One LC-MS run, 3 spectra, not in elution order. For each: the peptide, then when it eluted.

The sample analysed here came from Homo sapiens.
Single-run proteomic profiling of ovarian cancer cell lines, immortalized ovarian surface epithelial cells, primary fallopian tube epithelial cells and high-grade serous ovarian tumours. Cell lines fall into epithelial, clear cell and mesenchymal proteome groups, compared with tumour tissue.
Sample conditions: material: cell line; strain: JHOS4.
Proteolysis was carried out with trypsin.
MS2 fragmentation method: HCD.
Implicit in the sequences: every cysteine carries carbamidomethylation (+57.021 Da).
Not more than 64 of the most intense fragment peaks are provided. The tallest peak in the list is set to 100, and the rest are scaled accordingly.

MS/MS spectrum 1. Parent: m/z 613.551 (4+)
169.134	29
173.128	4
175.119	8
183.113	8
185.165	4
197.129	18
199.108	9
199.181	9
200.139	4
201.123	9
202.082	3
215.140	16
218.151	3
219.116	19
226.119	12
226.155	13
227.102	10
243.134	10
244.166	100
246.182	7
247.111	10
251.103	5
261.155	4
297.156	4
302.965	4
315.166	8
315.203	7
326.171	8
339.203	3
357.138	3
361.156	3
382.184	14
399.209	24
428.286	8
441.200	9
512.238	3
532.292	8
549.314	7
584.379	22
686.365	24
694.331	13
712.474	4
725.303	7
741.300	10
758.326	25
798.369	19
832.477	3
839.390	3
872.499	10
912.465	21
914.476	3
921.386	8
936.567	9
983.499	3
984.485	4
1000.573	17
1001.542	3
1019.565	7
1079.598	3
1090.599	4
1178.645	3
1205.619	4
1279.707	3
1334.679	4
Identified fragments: 246.182 [y2 +VK] | 244.166 [y4²⁺ +QL] | 584.379 [y5 +P] | 712.474 [y6 +K] | 872.499 [y7 +C] | 1019.565 [y8 +F] | 1090.599 [y9 +A] | 1205.619 [y10 +D] | 1334.679 [y11 +E] | 399.209 [b3 +QRN] | 758.326 [b6 +PM[Oxidation]D] | 921.386 [b7 +Y] | 382.184 [b3-NH3] | 741.300 [b6-NH3] | 326.171 [int(PVE)] | 339.203 [int(PQL)] | 441.200 [int(PVED)] | 512.238 [int(PVEDA)]
Top candidate: QRNPM[Oxidation]DYPVEDAFCKPQLVK
Match confidence: 0.99
Recorded at 113.6 min

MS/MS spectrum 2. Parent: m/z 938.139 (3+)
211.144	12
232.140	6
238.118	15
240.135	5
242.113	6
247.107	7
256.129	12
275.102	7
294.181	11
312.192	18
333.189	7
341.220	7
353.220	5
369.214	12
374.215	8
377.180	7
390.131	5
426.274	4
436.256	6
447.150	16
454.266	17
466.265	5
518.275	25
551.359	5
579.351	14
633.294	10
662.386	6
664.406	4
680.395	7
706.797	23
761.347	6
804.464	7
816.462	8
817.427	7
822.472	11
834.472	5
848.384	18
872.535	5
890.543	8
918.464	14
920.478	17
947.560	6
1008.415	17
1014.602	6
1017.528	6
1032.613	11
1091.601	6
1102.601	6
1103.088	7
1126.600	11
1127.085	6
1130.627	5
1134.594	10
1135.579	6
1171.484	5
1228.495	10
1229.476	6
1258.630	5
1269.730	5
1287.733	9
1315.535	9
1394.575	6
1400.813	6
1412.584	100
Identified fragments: 232.140 [y2 +GR] | 333.189 [y3 +T] | 518.275 [y5 +GQ] | 633.294 [y6 +D] | 761.347 [y7 +Q] | 848.384 [y8 +S] | 1008.415 [y9 +C] | 1171.484 [y10 +Y] | 1228.495 [y11 +G] | 1315.535 [y12 +S] | 1412.584 [y13 +P] | 706.797 [y13²⁺] | 240.135 [b3 +AAP] | 353.220 [b4 +L] | 454.266 [b5 +T] | 664.406 [b7 +PI] | 822.472 [b9 +GT] | 1032.613 [b11 +PL] | 1287.733 [b14 +PSA] | 1400.813 [b15 +I] | 1394.575 [y13-H2O] | 436.256 [b5-H2O] | 804.464 [b9-H2O] | 1014.602 [b11-H2O] | 1269.730 [b14-H2O] | 426.274 [a5] | 211.144 [int(PL)] | 238.118 [int(GTP-H2O)] | 242.113 [int(PSG)] | 256.129 [int(GTP)] | 294.181 [int(PLT-H2O)] | 312.192 [int(PLT)] | 369.214 [int(TPIG)] | 466.265 [int(PIGTP)] | 579.351 [int(PLTPIG)]
Top candidate: AAPLTPIGTPLPSAIPSGYCSQDGQTGR
Match confidence: 0.99
Recorded at 185.9 min

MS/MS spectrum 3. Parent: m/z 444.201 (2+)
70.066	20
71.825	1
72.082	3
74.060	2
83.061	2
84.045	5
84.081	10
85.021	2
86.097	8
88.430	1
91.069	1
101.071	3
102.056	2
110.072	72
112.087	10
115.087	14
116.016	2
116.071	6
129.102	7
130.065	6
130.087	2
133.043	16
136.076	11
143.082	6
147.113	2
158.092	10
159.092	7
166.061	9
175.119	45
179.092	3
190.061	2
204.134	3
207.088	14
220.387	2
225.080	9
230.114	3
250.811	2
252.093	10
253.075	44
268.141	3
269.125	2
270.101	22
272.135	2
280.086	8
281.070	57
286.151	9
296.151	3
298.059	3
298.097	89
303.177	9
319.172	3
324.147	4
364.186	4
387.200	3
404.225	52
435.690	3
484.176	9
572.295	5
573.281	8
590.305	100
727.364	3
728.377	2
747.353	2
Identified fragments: 175.119 [y1 +R] | 303.177 [y2 +Q] | 404.225 [y3 +T] | 590.305 [y4 +W] | 727.364 [y5 +H] | 364.186 [y5²⁺] | 298.097 [b2 +CH] | 484.176 [b3 +W] | 158.092 [y1-NH3] | 286.151 [y2-NH3] | 387.200 [y3-NH3] | 572.295 [y4-H2O] | 573.281 [y4-NH3] | 280.086 [b2-H2O] | 133.043 [a1] | 270.101 [a2] | 435.690 [prec-NH3²⁺] | 230.114 [int(TQ)] | 296.151 [int(HW-CO)] | 324.147 [int(HW)] | 74.060 [immonium T] | 84.045 [immonium Q-NH3] | 101.071 [immonium Q] | 110.072 [immonium H] | 112.087 [immonium R-NH3] | 159.092 [immonium W]
Top candidate: CHWTQR
Match confidence: 0.99
Recorded at 15.8 min